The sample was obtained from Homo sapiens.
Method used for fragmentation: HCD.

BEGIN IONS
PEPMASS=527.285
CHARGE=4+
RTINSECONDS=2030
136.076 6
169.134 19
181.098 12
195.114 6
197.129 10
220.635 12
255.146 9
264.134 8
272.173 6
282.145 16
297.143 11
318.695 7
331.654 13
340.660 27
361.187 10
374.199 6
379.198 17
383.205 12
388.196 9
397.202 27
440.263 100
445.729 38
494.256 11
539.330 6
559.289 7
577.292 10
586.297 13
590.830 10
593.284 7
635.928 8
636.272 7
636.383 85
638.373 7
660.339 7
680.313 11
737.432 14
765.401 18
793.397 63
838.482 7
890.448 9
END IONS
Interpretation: SRPHDSLPPPSPTTPVPAPR (very high)
Modifications: none | Calculated monoisotopic mass: 2105.1018 Da | Share of listed intensity explained: 87% | Organism: Homo sapiens | Neutral mass: 2105.111 Da | Residues whose order the peaks leave open: S1-D5, P10-S11, P17-A18, P19-R20
Assignments: int(PV-CO) = 169.134, int(PP) = 195.114, int(PV) = 197.129, y4(2+) = 220.635, y2-NH3 = 255.146, int(PPS-H2O) = 264.134, y2 = 272.173, int(PPS) = 282.145, b5(2+) = 297.143, y6(2+) = 318.695, b6-H2O(2+) = 331.654, b6(2+) = 340.660, int(PPPS) = 379.198, b7-H2O(2+) = 388.196, b7(2+) = 397.202, y4 = 440.263, b8(2+) = 445.729, b9(2+) = 494.256, y5 = 539.330, b11-H2O(2+) = 577.292, b11(2+) = 586.297, b5 = 593.284, y6 = 636.383, b6 = 680.313, y7 = 737.432, a7 = 765.401, b7 = 793.397, y8 = 838.482, b8 = 890.448